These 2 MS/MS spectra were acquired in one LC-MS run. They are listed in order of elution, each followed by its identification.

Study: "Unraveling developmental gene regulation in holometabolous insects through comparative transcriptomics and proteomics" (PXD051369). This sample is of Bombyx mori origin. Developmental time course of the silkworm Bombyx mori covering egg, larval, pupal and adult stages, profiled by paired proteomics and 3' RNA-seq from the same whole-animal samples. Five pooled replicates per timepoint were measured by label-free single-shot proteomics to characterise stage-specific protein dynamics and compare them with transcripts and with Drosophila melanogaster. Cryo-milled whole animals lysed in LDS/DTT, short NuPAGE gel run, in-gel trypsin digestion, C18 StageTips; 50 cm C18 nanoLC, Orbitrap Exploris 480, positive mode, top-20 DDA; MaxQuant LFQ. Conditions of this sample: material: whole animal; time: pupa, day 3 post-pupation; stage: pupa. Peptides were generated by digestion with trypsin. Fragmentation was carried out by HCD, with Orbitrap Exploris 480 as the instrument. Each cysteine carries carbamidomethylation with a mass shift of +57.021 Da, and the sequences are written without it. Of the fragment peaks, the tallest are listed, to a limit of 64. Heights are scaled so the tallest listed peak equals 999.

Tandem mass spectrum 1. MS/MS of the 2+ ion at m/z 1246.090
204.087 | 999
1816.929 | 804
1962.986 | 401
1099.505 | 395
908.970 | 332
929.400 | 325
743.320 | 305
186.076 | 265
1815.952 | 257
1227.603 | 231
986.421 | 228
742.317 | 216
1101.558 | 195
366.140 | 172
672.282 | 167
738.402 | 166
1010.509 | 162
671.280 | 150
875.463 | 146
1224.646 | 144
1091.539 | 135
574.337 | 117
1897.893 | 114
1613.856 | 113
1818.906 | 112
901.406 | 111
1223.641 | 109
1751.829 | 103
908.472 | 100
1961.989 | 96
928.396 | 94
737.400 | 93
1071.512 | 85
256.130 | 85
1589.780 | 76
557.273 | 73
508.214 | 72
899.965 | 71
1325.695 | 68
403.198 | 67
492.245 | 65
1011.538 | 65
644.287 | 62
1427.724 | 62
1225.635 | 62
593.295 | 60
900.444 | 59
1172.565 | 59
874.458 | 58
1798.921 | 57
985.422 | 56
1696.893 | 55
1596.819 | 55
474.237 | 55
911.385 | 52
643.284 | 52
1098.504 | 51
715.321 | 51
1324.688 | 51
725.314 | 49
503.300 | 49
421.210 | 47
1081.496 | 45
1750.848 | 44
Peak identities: 421.210: b_4+; 492.245: b_5+ +A; 593.295: b_6+ +T; 1225.635: b_12+; 1324.688: b_13+ +V; 256.130: b_3-H2O+; 403.198: b_4-H2O+; 474.237: b_5-H2O+; 186.076: HexNAc-H2O oxonium; 204.087: HexNAc oxonium; 366.140: HexHexNAc oxonium; 908.472: Y1++; 1815.952: Y1+; 1961.989: Y1+Fuc+; 908.970: Y1++ isotope; 1325.695: b_13+ isotope; 1962.986: Y1+Fuc+ isotope
Candidates:
  ATTFATPDAIVHVN[Glycan:HexNAc2Hex2Fuc1]R at M+2, 0.90

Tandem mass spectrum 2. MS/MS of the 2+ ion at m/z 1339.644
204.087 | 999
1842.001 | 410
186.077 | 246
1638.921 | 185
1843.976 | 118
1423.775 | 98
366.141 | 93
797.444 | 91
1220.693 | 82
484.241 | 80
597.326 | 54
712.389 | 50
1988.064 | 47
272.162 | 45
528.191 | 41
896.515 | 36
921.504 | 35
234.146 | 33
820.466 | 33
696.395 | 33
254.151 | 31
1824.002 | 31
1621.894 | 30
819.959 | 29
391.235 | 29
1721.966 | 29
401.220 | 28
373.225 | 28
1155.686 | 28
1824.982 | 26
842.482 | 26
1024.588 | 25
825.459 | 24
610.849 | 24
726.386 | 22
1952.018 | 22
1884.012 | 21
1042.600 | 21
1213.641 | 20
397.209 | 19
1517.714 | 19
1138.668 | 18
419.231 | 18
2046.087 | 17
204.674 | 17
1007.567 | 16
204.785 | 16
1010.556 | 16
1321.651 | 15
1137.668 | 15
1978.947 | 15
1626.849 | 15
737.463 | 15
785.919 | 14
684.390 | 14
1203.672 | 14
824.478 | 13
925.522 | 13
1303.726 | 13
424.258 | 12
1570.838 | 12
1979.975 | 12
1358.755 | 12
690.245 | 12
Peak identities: 234.146: y_2+ +SK; 397.209: y_3+ +Y; 484.241: y_4+ +S; 597.326: y_5+ +I; 696.395: y_6+ +V; 797.444: y_7+ +T; 896.515: y_8+ +V; 1010.556: y_9+ +N; 1220.693: y_11+ +PL; 610.849: y_11++; 684.390: y_12++ +F; 272.162: b_3+ +LGT; 419.231: b_4+ +F; 842.482: b_8+; 1042.600: b_10+ +TV; 1155.686: b_11+ +I; 1203.672: y_11-NH3+; 254.151: b_3-H2O+; 401.220: b_4-H2O+; 726.386: b_7-NH3+; 824.478: b_8-H2O+; 825.459: b_8-NH3+; 925.522: b_9-H2O+; 1024.588: b_10-H2O+; 1137.668: b_11-H2O+; 391.235: a_4+; 186.077: HexNAc-H2O oxonium; 204.087: HexNAc oxonium; 366.141: HexHexNAc oxonium; 528.191: Hex2HexNAc oxonium; 819.959: Y0++; 921.504: Y1++; 1638.921: Y0+; 1842.001: Y1+; 1988.064: Y1+Fuc+; 424.258: int. PLNV; 820.466: Y0++ isotope; 1138.668: b_11-H2O+ isotope
Candidates:
  LGTFPLN[Glycan:HexNAc2Hex3Fuc1]VTVISYSK at M+1, 0.90